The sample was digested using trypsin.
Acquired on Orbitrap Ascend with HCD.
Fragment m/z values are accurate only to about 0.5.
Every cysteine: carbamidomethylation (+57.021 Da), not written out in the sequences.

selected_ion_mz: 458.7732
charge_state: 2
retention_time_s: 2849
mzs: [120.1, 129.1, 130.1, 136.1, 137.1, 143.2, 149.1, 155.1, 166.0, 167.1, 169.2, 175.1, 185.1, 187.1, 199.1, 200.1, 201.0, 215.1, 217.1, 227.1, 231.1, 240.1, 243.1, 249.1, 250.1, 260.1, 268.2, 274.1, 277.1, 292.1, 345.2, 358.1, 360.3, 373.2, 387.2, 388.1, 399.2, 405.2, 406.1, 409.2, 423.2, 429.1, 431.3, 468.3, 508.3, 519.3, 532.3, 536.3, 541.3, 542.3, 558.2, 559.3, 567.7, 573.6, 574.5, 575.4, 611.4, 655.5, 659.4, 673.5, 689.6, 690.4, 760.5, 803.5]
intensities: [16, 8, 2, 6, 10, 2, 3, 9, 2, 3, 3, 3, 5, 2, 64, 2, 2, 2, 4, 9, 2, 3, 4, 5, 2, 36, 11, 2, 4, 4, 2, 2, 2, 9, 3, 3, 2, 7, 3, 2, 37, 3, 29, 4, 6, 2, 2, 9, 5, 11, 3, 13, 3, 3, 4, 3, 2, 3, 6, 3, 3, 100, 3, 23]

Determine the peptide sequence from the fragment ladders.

For the precursor at m/z 458.7732 in charge state 2+, the neutral mass is 915.532 Da.

In the y series, reading runs from the C-terminus and begins at water plus a proton (19.018):
y(n) 155.1: +136.1 = a gap, not read here
y(n) 268.2: +113.1 = L/I
y(n) 431.3: +163.1 = Y
y(n) 559.3: +128.0 = K/Q
y(n) 690.4: +131.1 = M
y(n) 803.5: +113.1 = L/I
From: last y ion; to: whole peptide (MH+); difference: 113.0 = L/I

Combined: LLM(K/Q)YL<gap 136.1>. These steps give only the mass of each gap. L is written for L/I.

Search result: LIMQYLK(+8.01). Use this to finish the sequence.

136.1 = K(+8.01) (calculated 136.109)
Peptide mass: 915.534 Da (calculated).

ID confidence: confident, 99%
Explained peaks: 136.1 -> immonium Y, 137.1 -> y1-H2O, 155.1 -> y1, 199.1 -> a2, 227.1 -> b2, 268.2 -> y2, 431.3 -> y3, 468.3 -> b4-H2O, 542.3 -> y4-NH3, 559.3 -> y4, 690.4 -> y5, 803.5 -> y6